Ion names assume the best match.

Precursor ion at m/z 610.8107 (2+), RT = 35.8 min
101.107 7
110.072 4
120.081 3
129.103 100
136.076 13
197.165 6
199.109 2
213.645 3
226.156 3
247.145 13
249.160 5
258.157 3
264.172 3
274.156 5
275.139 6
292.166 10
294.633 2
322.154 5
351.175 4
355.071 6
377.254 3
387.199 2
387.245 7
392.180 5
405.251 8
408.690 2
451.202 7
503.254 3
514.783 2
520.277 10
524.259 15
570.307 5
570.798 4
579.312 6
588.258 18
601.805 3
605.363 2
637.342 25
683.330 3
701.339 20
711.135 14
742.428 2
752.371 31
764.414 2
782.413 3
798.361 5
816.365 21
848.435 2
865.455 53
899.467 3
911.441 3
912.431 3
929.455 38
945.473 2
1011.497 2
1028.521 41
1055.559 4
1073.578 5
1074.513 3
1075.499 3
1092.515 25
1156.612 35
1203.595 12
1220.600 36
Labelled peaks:
* 101.107 = a1
* 110.072 = immonium H
* 136.076 = immonium Y
* 258.157 = y2-CH4SO
* 264.172 = a2
* 274.156 = b2-H2O
* 275.139 = b2-NH3
* 292.166 = b2
* 294.633 = y4^2
* 322.154 = y2
* 351.175 = y5^2
* 377.254 = a3
* 387.199 = y3-CH4SO
* 387.245 = b3-H2O
* 392.180 = int YLD
* 405.251 = b3
* 408.690 = y6^2
* 451.202 = y3
* 503.254 = b4-NH3
* 520.277 = b4
* 524.259 = y4-CH4SO
* 588.258 = y4
* 601.805 = prec-H2O^2
* 637.342 = y5-CH4SO
* 683.330 = y5-H2O
* 701.339 = y5
* 752.371 = y6-CH4SO
* 798.361 = y6-H2O
* 816.365 = y6
* 865.455 = y7-CH4SO
* 899.467 = b7
* 911.441 = y7-H2O
* 912.431 = y7-NH3
* 929.455 = y7
* 1028.521 = y8-CH4SO
* 1055.559 = b8
* 1074.513 = y8-H2O
* 1075.499 = y8-NH3
* 1092.515 = y8
Call: KYLDIHERM(ox)
Assignment confidence: 99%
Mods: oxidation on M9 | Formula: C53H85N15O16S | Monoisotopic mass: 1219.6019 Da | Precursor error: +4.0 ppm | Matched intensity: 61% | Cleavages seen: 8 of 8 | Protein match: Mitochondrial import inner membrane translocase subunit Tim10 (TIMM10, P62072) | Protein positions: 57-65 | Organism: Homo sapiens | Measured neutral mass: 1219.607 Da

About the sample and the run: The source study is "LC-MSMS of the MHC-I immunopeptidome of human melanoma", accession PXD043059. The sample originates from Homo sapiens. Conditions of this sample: extract: MHC class I immunoprecipitated peptides. No digest: the peptides were measured without adding a protease. MS instrument: orbitrap.